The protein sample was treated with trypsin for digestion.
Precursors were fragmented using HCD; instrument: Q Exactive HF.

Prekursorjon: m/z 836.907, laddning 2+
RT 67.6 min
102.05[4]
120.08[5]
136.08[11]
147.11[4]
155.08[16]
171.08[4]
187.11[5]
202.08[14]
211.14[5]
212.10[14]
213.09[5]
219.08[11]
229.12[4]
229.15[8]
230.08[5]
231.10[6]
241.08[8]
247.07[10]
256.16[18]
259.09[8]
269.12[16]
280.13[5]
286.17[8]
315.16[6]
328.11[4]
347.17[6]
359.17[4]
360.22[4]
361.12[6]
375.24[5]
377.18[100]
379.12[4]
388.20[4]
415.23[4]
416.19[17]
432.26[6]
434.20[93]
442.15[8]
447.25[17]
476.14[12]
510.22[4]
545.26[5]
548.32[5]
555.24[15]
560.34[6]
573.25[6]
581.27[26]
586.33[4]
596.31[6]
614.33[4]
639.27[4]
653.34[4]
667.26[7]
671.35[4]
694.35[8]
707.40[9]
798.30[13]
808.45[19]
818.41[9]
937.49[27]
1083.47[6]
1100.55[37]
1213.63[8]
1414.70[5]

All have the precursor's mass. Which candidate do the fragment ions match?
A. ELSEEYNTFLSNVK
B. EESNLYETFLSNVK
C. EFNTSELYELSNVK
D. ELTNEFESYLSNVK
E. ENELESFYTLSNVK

Final answer: B, EESNLYETFLSNVK.

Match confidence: 99%
Interpreted peaks: 102.05 a1+; 120.08 immonium F; 136.08 immonium Y; 147.11 y1+; 229.15 y2-NH3+; 231.10 a2+; 241.08 b2-H2O+; 259.09 b2+; 315.16 int(SNL); 328.11 b3-H2O+; 360.22 y3+; 442.15 b4-H2O+; 447.25 y4+; 545.26 a5+; 555.24 b5-H2O+; 560.34 y5+; 573.25 b5+; 707.40 y6+; 808.45 y7+; 937.49 y8+; 1100.55 y9+; 1213.63 y10+; 1414.70 y12+